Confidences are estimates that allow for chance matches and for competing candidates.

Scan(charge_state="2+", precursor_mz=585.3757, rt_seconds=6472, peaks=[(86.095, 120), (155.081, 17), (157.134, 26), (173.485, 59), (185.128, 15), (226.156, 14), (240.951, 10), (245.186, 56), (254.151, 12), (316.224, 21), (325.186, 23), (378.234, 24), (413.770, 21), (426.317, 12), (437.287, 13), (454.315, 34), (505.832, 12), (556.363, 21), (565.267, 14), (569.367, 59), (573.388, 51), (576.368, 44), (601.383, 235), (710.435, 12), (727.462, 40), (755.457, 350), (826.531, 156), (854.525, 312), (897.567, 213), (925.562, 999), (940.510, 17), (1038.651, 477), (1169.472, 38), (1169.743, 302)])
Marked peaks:
| m/z | ion |
|---|---|
| 86.095 | Imm-L/I |
| 155.081 | internal-PG |
| 157.134 | internal-LA-CO |
| 185.128 | internal-LA |
| 245.186 | y2 |
| 254.151 | internal-PGV |
| 316.224 | y3 |
| 325.186 | internal-PGVA |
| 378.234 | b7^2+ |
| 426.317 | a4 |
| 437.287 | b4-NH3 |
| 454.315 | b4 |
| 569.367 | y6 |
| 573.388 | a5 |
| 576.368 | precursor-H2O^2+ |
| 601.383 | b5 |
| 727.462 | a7 |
| 755.457 | b7 |
| 826.531 | a8 |
| 854.525 | b8 |
| 897.567 | a9 |
| 925.562 | b9 |
| 1038.651 | b10 |
| 1169.743 | precursor |
Match: RLALFPGVALL (confidence 99%)
Formula: C57H96N14O12 | Calculated monoisotopic mass: 1168.7332 Da | Share of listed intensity explained: 94% | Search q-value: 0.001 | Taxon: Homo sapiens | Residues whose order the peaks leave open: R1-L4, P6-G7

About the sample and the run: The biological material was derived from Homo sapiens. Sample conditions: run type: fraction series; strain: SK-N-MC expressing HLA-A*02:01; material: cells; health: Ewing sarcoma; treatment: untreated; extract: HLA class I peptides (bb7.2 immunoprecipitation); fraction: 4. No protease step here; the peptides were measured undigested. Instrument | Orbitrap Fusion.